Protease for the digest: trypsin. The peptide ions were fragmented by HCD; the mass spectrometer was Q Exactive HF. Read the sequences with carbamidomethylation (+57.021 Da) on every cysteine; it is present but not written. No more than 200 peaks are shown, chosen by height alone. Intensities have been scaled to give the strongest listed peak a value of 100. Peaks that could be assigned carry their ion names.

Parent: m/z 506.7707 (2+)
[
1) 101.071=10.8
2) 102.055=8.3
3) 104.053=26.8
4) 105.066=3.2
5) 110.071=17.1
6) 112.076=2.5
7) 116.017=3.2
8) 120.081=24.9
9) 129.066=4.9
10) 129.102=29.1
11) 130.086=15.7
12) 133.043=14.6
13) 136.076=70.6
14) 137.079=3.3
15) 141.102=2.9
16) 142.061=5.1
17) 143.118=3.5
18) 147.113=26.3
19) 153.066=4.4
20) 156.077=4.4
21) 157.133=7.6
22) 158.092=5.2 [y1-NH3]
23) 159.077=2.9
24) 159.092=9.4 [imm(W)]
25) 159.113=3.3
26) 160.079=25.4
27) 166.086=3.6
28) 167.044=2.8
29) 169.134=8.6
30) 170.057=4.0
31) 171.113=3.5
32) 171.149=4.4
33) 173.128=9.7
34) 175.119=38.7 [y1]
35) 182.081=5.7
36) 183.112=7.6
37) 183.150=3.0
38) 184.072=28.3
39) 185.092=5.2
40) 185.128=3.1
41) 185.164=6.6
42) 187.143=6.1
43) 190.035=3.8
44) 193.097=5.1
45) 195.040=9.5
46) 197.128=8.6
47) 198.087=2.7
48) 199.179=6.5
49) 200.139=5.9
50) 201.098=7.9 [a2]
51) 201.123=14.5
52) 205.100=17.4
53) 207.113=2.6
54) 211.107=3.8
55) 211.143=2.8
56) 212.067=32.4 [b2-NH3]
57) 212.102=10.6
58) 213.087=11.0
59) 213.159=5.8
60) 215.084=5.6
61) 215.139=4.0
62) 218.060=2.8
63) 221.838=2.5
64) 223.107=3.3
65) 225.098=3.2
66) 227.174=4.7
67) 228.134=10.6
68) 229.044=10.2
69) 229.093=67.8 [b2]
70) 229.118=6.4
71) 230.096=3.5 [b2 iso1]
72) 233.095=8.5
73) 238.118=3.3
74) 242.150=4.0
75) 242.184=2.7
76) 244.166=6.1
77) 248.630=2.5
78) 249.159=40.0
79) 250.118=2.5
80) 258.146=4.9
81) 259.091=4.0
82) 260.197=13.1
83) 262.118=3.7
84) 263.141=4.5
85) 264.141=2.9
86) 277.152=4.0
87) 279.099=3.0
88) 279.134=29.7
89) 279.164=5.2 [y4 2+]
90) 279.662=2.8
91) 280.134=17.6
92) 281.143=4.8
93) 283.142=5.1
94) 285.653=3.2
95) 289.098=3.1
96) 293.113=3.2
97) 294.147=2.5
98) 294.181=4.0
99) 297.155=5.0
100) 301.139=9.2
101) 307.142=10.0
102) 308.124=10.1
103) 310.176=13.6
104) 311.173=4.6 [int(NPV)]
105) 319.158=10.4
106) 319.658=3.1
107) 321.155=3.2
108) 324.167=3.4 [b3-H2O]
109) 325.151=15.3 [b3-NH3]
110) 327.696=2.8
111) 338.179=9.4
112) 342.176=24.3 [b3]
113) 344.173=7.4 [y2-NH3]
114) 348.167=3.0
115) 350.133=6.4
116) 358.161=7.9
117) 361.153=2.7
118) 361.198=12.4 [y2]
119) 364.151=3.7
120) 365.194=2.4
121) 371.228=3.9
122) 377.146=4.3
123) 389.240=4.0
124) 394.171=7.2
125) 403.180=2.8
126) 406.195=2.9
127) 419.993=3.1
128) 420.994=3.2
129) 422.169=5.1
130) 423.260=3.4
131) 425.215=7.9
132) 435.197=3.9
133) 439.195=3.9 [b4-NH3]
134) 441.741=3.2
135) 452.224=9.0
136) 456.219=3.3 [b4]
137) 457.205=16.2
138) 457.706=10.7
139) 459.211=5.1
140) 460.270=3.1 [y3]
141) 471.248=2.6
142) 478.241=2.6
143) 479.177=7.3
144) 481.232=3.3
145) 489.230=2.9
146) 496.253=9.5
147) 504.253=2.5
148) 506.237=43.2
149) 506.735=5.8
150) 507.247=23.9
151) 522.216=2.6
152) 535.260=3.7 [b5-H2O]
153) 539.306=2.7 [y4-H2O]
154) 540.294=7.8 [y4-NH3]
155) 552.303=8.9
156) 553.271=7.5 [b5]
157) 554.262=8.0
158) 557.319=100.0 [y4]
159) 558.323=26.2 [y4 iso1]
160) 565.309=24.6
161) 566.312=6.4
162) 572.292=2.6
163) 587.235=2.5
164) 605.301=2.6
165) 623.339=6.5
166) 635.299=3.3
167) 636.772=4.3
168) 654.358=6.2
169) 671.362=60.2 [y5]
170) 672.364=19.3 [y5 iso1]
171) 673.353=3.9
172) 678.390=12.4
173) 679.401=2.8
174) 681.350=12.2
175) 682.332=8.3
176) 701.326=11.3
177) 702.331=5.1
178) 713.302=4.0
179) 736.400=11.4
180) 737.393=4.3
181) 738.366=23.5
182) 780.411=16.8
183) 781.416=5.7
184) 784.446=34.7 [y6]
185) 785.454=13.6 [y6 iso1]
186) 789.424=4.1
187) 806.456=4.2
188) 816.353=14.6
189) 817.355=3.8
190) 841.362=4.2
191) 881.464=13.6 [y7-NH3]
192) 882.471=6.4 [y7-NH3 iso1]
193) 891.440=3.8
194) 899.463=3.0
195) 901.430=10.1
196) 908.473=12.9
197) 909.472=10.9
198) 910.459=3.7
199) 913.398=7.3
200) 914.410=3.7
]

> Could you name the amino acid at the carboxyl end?
Arginine, i.e. R.

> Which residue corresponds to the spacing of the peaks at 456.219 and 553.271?
gap=97.052; residue=proline (P); residue mass=97.053

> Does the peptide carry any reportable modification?
None.

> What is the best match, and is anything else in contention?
{"NNLNPVWR": "near certain, 99%"}

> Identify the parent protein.
Copine-3 (CPNE3, O75131), residues 185 to 192.

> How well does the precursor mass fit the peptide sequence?
The calculated m/z equals 506.7698; accordingly, the error equals +1.8 ppm.

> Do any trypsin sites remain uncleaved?
No site was missed.

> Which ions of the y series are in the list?
y1, y2, y3, y4, y5 and y6.